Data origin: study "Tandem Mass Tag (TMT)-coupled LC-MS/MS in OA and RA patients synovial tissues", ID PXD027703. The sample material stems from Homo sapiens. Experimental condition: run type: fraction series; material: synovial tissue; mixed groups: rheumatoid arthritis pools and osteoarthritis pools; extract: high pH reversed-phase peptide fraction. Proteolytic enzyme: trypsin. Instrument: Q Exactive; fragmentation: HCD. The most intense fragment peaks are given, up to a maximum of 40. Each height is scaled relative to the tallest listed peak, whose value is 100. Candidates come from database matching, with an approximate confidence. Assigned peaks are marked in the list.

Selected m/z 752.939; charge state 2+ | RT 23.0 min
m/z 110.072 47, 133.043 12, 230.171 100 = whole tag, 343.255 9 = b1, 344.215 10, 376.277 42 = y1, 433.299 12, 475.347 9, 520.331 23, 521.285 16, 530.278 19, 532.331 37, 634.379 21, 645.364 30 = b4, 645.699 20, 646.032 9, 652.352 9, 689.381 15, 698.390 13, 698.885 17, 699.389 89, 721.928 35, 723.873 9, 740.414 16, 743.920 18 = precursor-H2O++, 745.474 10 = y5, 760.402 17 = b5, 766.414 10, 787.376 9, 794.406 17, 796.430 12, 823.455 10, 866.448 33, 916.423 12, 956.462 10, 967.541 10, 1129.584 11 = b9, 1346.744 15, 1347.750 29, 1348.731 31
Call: [+229.1629]-LSNTDVQAAK[+229.1629]
ID confidence: 40%